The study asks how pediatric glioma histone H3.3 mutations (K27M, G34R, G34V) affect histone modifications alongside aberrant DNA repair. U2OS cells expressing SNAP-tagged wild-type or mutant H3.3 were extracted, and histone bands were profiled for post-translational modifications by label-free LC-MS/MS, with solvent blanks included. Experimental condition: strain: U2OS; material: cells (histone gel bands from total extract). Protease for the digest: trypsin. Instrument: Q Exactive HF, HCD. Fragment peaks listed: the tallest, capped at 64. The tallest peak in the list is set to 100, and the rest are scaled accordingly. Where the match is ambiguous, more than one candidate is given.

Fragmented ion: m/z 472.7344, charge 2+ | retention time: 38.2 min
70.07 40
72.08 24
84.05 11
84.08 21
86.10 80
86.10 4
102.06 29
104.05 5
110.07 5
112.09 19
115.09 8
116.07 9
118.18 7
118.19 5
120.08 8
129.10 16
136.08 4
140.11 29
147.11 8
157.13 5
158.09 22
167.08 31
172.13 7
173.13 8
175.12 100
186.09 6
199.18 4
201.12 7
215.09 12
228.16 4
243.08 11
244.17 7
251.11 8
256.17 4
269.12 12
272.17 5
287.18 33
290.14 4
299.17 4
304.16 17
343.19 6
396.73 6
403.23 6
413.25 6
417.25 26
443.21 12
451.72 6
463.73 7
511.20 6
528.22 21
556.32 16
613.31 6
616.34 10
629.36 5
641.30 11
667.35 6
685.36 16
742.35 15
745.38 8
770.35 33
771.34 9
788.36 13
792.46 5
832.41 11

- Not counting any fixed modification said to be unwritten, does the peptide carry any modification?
  Modified: yes (cyclisation to pyroglutamate on the N-terminus).

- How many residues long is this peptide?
  7 residues long.

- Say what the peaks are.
  * 175.12 = y1
* 86.10 = imm(L/I)
* 770.35 = b6
* 287.18 = y4++
* 102.06 = imm(E)
* 417.25 = y3
* 158.09 = y1-NH3
* 528.22 = b4
* 112.09 = imm(R-NH3)
* 304.16 = y2
* 685.36 = y5-NH3
* 556.32 = y4-NH3
* 215.09 = a2
* 641.30 = b5
* 84.05 = a1
* 243.08 = b2
* 463.73 = precursor-H2O++
* 613.31 = a5
* 511.20 = b4-NH3
* 104.05 = imm(M)

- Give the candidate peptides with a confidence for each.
  (pyro)-QMERLER [0.98]

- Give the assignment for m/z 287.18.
  The signal at m/z 287.18 corresponds to y4++, namely the last 4 residues (RLER), charge 2+.